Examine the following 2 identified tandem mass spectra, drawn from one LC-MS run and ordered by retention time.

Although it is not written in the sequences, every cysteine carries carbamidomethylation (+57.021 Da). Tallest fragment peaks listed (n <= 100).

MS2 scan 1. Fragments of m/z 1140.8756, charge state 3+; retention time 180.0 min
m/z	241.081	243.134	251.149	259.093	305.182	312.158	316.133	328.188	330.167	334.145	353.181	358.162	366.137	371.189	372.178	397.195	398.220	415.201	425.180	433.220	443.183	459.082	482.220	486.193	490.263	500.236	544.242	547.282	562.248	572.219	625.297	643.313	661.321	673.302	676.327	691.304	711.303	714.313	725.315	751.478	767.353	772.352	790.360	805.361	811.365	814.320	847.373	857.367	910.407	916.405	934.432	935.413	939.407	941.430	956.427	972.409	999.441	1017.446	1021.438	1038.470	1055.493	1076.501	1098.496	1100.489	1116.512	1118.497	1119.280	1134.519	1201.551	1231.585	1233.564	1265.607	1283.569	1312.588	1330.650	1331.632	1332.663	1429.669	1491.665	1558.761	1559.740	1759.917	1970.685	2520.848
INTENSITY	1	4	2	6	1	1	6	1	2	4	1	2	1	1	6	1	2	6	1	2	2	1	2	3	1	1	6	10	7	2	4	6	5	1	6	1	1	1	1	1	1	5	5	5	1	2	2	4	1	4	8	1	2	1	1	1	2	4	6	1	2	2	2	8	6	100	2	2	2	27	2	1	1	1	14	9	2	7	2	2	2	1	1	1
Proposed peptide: TMTVEVEGSTVNDQQLEEVVLPSEEEGGGAGTK as its M+1 isotope [high]
Annotation: {"241.081": "internal-EE-H2O", "243.134": "internal-LE", "259.093": "internal-EE", "305.182": "y3", "312.158": "internal-TVE-H2O", "316.133": "b3-H2O", "328.188": "internal-VEV", "330.167": "internal-TVE", "334.145": "b3", "358.162": "internal-EVE", "372.178": "internal-LEE", "415.201": "b4-H2O", "433.220": "b4", "486.193": "internal-NDQQ", "490.263": "y6", "500.236": "internal-QLEE", "544.242": "b5-H2O", "547.282": "y7", "562.248": "b5", "572.219": "internal-PSEEE", "643.313": "b6-H2O", "661.321": "b6", "676.327": "y8", "772.352": "b7-H2O", "790.360": "b7", "805.361": "y9", "847.373": "b8", "916.405": "b9-H2O", "934.432": "b9", "1017.446": "b10-H2O", "1021.438": "y11", "1100.489": "y12-H2O", "1116.512": "b11-H2O", "1118.497": "y12", "1134.519": "b11", "1231.585": "y13", "1330.650": "y14", "1429.669": "y28++", "1491.665": "b14", "1558.761": "y16"}

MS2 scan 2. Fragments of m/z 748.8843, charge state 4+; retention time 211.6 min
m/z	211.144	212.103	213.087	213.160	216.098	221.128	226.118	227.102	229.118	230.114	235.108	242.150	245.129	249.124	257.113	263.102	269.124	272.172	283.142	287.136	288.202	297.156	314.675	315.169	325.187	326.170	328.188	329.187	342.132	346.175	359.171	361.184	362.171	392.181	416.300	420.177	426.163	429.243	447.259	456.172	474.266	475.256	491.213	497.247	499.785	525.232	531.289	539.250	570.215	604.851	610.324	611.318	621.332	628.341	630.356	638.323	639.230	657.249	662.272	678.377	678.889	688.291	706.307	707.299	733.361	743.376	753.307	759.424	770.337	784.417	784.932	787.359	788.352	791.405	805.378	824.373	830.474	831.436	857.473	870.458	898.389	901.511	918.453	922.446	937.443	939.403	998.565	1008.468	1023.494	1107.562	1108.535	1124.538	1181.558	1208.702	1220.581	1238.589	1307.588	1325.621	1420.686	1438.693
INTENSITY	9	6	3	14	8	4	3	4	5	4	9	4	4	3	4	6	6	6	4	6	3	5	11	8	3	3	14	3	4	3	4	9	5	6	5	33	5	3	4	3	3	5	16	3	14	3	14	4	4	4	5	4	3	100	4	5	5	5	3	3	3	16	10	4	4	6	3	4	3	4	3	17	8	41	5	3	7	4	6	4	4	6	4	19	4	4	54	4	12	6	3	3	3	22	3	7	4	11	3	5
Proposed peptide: IVDFYPEDNNSLQTFPIPAAEVDRLK as its M+1 isotope [high]
Annotation: {"213.160": "b2", "297.156": "internal-NSL-H2O", "315.169": "internal-NSL", "328.188": "b3", "342.132": "internal-PED", "346.175": "internal-TFP", "362.171": "internal-VDF", "416.300": "y3", "447.259": "a4", "456.172": "internal-PEDN", "475.256": "b4", "499.785": "y9++", "525.232": "internal-VDFY", "570.215": "internal-PEDNN", "604.851": "y11++", "610.324": "a5", "638.323": "b5", "657.249": "internal-PEDNNS", "830.474": "y7", "901.511": "y8", "998.565": "y9", "1208.702": "y11"}

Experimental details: The sample was obtained from Homo sapiens. Conditions of this sample: material: cell line; strain: COV318. The proteins underwent trypsin digestion. Fragmentation by HCD.